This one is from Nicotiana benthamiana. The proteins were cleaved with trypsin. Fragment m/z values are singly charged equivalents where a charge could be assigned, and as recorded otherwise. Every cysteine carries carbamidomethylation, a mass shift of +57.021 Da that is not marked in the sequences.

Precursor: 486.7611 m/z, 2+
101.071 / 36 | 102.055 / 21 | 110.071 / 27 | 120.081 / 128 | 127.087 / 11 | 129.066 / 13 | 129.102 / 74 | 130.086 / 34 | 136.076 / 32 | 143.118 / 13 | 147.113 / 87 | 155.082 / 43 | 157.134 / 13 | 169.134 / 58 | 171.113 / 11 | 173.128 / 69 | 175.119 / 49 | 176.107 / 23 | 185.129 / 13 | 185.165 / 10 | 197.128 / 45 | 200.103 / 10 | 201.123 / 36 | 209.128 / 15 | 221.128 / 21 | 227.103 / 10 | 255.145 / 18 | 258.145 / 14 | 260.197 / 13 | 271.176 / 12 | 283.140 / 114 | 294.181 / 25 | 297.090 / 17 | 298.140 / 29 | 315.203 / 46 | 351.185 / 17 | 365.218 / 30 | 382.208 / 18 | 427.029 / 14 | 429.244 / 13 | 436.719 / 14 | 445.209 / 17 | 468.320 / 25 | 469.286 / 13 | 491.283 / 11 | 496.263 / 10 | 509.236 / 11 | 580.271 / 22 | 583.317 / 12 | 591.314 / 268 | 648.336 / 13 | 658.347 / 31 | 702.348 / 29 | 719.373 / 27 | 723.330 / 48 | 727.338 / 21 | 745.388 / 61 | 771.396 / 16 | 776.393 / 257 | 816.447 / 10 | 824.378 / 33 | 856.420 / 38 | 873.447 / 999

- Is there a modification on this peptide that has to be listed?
  No, none.

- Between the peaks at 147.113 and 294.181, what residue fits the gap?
  The interval measures 147.068 and matches phenylalanine (F), residue mass 147.068.

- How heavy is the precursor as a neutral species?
  The neutral mass is 971.508 Da, from (m/z − 1.00728) × 2.

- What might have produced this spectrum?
  VPGQPEAFK
Assignment confidence: 99%
Also possible: -

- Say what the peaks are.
  873.447: y8 | 591.314: y5 | 776.393: y7 | 120.081: immonium F | 283.140: internal PGQ | 147.113: y1 | 129.102: y1-H2O | 169.134: a2 | 197.128: b2 | 155.082: internal PG | 856.420: y8-NH3 | 101.071: immonium Q | 130.086: y1-NH3 | 365.218: y3 | 298.140: internal PEA | 702.348: y6-NH3 | 719.373: y6 | 294.181: y2 | 580.271: internal PGQPEA | 102.055: immonium E | 382.208: b4 | 351.185: y6-H2O++ | 445.209: internal PEAF | 509.236: internal PGQPE | 127.087: internal PG-CO | 227.103: internal PE

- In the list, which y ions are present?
  y1, y2, y3, y5, y6, y7 and y8.

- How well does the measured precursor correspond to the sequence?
  The mass error is 0.0 ppm, as the calculated m/z is 486.7611.

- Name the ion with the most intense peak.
  m/z 873.447: y8, the last 8 residues (PGQPEAFK), charge 1+.

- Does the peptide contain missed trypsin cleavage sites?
  Zero missed sites.